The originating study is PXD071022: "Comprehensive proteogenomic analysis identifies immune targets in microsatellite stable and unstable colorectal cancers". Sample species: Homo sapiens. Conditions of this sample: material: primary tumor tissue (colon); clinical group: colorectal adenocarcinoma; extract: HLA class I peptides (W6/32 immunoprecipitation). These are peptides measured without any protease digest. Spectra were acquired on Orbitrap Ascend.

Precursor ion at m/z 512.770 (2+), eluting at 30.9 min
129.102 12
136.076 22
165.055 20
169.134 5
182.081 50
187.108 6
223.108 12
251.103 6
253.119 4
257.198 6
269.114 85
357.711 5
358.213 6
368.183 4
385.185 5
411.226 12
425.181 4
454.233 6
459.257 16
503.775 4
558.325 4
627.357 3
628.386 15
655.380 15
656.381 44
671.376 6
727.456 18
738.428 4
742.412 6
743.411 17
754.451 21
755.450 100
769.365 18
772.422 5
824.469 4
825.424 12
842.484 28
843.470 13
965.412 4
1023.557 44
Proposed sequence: KKDDAITAY
Conf.: 0.98
PTMs: none; Molecular formula: C45H73N11O16; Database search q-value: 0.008; Organism: Homo sapiens; Measured neutral mass: 1023.525 Da; Order not fixed by the main ion series: D3-I6
Fragment assignments: 136.076: imm. Y | 182.081: y1 | 253.119: y2 | 257.198: b2 | 671.376: b6 | 772.422: b7
Apparently also in the isolation window: KKSDPVVSY, charge 2, m/z 511.78; its peaks: 269.114: y2 | 368.183: y3 | 459.257: b4 | 655.380: b6 | 754.451: b7